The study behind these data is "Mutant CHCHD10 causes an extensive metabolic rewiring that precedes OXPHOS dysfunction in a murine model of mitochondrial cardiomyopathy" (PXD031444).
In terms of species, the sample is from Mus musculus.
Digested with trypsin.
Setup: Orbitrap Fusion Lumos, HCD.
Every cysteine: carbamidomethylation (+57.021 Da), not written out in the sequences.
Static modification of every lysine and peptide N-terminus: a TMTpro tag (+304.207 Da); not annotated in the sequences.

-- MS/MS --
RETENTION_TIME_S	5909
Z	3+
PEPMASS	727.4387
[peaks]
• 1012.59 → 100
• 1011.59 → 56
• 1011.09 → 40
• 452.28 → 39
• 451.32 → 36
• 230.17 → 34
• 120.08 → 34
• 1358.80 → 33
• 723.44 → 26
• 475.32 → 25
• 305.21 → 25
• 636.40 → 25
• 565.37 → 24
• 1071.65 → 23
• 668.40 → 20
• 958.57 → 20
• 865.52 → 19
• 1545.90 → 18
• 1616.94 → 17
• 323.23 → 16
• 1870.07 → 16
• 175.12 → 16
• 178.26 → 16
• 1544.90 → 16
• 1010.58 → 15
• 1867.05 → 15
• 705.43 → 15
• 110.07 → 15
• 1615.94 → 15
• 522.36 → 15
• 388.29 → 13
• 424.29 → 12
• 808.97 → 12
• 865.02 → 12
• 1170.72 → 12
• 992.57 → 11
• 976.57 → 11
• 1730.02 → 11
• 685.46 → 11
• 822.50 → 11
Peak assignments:
| m/z | ion |
|---|---|
| 175.12 | y1 |
| 958.57 | y5 |
| 1071.65 | y6 |
| 1170.72 | y7 |
| 1358.80 | y9 |
| 1544.90 | y11 |
| 1615.94 | y12 |
| 865.02 | y13²⁺ |
| 452.28 | b1 |
| 565.37 | b2 |
| 636.40 | b3 |
| 723.44 | b4 |
| 822.50 | b5 |
| 1010.58 | b7 |
| 705.43 | b4-H2O |
| 992.57 | b7-H2O |
| 424.29 | a1 |
| 120.08 | imm F |
| 305.21 | tag ion |
| 865.52 | y13²⁺ iso1 |
| 1545.90 | y11 iso1 |
| 1616.94 | y12 iso1 |
Putative peptide: FLASVSTVLTSKYR
Assignment confidence: weak
Competing matches: FIASVSTVLTSKYR - weak
Mass alone cannot separate the I and L versions.